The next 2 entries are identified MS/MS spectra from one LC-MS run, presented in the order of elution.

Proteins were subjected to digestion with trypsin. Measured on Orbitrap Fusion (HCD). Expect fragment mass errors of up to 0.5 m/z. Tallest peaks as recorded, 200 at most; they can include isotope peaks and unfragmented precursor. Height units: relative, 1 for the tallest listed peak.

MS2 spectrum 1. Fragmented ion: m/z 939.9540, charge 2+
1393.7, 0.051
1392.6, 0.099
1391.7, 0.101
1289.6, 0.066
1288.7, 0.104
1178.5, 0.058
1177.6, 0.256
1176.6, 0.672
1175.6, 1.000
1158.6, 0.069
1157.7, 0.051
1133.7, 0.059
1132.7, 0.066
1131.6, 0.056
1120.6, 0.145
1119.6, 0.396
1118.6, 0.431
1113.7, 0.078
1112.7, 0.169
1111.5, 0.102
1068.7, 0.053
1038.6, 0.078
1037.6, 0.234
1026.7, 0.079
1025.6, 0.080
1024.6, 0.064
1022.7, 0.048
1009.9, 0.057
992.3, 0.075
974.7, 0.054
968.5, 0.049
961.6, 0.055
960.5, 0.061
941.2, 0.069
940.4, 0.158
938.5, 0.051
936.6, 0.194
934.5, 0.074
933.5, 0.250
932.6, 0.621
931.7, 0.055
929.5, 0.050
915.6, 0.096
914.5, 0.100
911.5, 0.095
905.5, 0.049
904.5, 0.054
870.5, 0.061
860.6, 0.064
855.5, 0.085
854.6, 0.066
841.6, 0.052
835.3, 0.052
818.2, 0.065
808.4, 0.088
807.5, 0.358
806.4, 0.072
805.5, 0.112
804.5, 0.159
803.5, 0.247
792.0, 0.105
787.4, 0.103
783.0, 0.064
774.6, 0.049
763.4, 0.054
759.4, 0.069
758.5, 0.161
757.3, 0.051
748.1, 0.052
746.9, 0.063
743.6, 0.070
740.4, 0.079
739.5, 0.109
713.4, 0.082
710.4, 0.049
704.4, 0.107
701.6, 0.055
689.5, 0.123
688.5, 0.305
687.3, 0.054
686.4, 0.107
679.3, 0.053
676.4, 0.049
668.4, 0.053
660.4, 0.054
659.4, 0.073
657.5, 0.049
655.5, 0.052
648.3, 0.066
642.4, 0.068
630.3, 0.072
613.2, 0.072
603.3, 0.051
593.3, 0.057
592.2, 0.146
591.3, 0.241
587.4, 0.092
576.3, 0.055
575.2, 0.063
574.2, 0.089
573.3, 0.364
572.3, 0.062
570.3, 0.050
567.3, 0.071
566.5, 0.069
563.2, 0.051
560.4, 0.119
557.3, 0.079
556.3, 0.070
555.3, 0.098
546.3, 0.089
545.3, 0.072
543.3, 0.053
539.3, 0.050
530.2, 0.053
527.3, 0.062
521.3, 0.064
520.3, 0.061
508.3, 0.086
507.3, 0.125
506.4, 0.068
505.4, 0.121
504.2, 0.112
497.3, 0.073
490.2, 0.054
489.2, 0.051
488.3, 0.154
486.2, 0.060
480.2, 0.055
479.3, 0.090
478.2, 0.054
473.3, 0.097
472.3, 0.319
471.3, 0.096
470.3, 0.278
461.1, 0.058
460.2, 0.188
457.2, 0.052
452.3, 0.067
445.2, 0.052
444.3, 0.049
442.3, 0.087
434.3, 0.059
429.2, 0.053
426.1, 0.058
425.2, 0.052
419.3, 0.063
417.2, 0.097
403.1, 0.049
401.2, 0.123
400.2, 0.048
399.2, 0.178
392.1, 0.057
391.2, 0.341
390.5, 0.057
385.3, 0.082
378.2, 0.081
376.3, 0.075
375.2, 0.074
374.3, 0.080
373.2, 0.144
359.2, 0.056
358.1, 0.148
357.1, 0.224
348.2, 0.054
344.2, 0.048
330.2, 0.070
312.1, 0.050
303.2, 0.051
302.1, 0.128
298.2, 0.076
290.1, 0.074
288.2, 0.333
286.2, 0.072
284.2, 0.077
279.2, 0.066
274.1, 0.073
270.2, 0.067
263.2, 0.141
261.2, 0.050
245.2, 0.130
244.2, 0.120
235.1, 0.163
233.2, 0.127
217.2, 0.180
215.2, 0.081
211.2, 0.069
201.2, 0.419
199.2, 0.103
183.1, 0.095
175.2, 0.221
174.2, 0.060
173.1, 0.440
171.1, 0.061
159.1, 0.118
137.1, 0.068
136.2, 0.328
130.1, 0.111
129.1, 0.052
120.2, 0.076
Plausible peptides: {"SITDACIGWEDTDALLR": "90%"}
What each peak is: [(159.1, "W immonium"), (173.1, "a2"), (175.2, "y1"), (183.1, "b2-H2O"), (201.2, "b2"), (284.2, "b3-H2O"), (288.2, "y2"), (302.1, "b3"), (399.2, "b4-H2O"), (400.2, "b4-H2O 13C"), (401.2, "y3"), (417.2, "b4"), (470.3, "b5-H2O"), (471.3, "b5-H2O 13C"), (472.3, "y4"), (473.3, "y4 13C"), (488.3, "b5"), (489.2, "b5 13C"), (573.3, "b6-H2O"), (574.2, "b6-H2O 13C"), (587.4, "y5"), (591.3, "b6"), (676.4, "a7"), (686.4, "b7-H2O"), (687.3, "b7-H2O 13C"), (688.5, "y6"), (689.5, "y6 13C"), (704.4, "b7"), (803.5, "y7"), (804.5, "y7 13C"), (914.5, "y8-H2O"), (929.5, "b9-H2O"), (932.6, "y8"), (933.5, "y8 13C"), (1118.6, "y9"), (1157.7, "y10-H2O"), (1158.6, "y10-NH3"), (1175.6, "y10"), (1176.6, "y10 13C"), (1288.7, "y11"), (1289.6, "y11 13C"), (1391.7, "y12"), (1392.6, "y12 13C")]

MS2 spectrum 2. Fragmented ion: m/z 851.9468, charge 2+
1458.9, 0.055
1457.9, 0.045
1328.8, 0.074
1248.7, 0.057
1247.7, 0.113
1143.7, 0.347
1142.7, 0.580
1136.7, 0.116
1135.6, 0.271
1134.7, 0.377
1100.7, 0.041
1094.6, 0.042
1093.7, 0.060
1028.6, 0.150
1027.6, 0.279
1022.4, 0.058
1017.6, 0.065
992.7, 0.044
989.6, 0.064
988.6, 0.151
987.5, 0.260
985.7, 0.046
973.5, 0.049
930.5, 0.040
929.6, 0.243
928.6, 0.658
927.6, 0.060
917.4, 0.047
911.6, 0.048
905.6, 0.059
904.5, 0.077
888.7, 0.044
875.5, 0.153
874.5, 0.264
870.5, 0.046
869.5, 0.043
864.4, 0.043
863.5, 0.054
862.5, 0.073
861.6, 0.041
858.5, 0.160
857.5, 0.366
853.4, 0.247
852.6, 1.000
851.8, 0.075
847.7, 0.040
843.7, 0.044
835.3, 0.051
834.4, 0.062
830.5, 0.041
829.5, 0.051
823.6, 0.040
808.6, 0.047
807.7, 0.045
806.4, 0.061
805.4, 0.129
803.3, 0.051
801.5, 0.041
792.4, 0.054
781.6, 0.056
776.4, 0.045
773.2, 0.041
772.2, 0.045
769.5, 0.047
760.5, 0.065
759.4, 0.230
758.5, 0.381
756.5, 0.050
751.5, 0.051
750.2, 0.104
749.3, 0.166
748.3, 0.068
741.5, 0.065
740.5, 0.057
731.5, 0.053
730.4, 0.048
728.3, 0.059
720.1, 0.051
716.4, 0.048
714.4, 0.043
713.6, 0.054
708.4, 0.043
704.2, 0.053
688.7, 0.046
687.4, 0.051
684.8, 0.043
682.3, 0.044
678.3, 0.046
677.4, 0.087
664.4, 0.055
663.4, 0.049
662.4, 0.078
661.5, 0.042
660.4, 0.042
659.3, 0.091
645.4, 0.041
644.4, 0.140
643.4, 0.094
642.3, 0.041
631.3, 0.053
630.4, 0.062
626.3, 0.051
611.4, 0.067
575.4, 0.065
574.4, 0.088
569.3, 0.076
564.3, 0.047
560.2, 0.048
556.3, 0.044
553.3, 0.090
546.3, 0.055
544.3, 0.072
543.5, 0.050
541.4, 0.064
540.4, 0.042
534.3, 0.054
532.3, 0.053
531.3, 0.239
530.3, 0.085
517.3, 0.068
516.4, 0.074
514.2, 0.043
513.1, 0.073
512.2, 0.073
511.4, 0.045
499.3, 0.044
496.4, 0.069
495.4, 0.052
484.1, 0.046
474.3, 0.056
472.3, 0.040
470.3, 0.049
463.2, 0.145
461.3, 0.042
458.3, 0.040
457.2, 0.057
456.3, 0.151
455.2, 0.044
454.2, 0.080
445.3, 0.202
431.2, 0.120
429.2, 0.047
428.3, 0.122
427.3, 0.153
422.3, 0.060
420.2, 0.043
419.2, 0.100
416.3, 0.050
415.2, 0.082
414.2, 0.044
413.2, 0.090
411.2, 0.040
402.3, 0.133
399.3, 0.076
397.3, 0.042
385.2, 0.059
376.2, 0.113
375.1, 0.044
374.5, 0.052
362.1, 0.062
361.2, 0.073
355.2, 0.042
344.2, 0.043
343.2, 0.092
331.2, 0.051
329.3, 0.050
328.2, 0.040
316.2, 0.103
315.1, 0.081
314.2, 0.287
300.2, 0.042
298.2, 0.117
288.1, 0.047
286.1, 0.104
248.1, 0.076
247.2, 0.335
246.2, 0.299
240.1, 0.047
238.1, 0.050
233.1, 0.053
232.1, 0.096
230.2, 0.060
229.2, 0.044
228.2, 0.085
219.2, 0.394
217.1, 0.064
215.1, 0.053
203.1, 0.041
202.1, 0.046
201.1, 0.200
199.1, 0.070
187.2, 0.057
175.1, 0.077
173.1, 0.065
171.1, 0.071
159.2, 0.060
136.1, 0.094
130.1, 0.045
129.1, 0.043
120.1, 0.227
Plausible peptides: {"AAPCIIFIDEIDAVGR": "90%"}
What each peak is: [(120.1, "F immonium"), (175.1, "y1"), (232.1, "y2"), (240.1, "b3"), (331.2, "y3"), (343.2, "b4"), (385.2, "y4-NH3"), (402.3, "y4"), (456.3, "b5"), (457.2, "b5 13C"), (499.3, "y5-H2O"), (541.4, "a6"), (569.3, "b6"), (630.4, "y6"), (716.4, "b7"), (741.5, "y7-H2O"), (829.5, "b8"), (874.5, "y8"), (875.5, "y8 13C"), (987.5, "y9"), (988.6, "y9 13C"), (1134.7, "y10"), (1135.6, "y10 13C"), (1247.7, "y11"), (1248.7, "y11 13C")]